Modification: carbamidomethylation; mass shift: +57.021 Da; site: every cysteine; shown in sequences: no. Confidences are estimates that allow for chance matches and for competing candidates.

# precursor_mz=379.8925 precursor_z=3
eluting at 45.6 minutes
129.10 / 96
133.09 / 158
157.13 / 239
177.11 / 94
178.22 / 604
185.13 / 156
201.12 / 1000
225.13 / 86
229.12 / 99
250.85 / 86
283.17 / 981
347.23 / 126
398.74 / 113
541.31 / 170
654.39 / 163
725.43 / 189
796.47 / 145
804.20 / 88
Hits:
- DLIAALGHSLK, secure, 99%
Monoisotopic mass: 1136.6554 Da
Bond coverage: 5 of 10
From protein: BFN domain-containing protein (MSMEG_3645, A0QYG0)
Location: 63-73
Measured neutral mass: 1136.656 Da
Explained peaks: a2+ 201.12, int. IA-CO 157.13, y7+ 725.43, y5+ 541.31, int. IA 185.13, y8+ 796.47, y3+ 347.23, y8++ 398.74, b2+ 229.12, y1-H2O+ 129.10

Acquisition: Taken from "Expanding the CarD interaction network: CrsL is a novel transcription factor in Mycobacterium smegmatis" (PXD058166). Sample organism: Mycolicibacterium smegmatis. For digestion, trypsin was used. Fragmentation by HCD; spectra measured on Orbitrap Fusion Lumos.